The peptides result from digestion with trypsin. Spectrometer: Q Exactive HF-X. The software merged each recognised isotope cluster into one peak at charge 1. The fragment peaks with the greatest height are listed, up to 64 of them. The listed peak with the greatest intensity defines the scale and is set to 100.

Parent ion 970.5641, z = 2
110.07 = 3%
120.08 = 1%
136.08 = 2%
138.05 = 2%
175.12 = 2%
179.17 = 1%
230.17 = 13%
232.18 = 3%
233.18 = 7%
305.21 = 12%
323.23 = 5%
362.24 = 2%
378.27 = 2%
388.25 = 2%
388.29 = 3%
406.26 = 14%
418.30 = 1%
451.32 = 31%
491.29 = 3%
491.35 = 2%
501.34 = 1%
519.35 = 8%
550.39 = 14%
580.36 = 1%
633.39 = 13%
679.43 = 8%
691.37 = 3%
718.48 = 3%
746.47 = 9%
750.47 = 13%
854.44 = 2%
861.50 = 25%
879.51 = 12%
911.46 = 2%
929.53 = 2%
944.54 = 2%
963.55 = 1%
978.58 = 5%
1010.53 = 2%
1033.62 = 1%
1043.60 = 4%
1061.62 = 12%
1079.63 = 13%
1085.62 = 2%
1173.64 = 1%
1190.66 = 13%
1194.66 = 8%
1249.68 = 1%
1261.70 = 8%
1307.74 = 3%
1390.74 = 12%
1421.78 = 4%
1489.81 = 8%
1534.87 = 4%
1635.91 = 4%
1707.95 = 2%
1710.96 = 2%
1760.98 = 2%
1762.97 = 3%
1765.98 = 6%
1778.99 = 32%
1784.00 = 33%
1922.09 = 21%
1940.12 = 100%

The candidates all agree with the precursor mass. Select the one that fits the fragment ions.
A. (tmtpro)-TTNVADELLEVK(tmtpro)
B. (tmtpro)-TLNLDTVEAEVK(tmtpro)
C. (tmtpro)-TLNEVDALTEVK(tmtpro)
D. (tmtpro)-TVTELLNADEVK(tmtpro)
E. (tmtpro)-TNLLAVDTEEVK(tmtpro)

(tmtpro)-TLNLDTVEAEVK(tmtpro), candidate B. Tally of matched b and y ions: 8 for A, 21 for B, 14 for C, 8 for D and 12 for E.

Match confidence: 0.99
Assignments:
cleaved tag 305.21
a1 378.27
b1 406.26
y1 451.32
a2 491.35
b2-H2O 501.34
b2 519.35
y2 550.39
b3 633.39
y3 679.43
a4 718.48
b4 746.47
y4 750.47
b5 861.50
y5 879.51
b6-H2O 944.54
y6 978.58
a7 1033.62
b7-H2O 1043.60
b7 1061.62
y7 1079.63
b8-NH3 1173.64
b8 1190.66
y8 1194.66
b9 1261.70
y9 1307.74
b10 1390.74
y10 1421.78
b11 1489.81
y11 1534.87
precursor 1940.12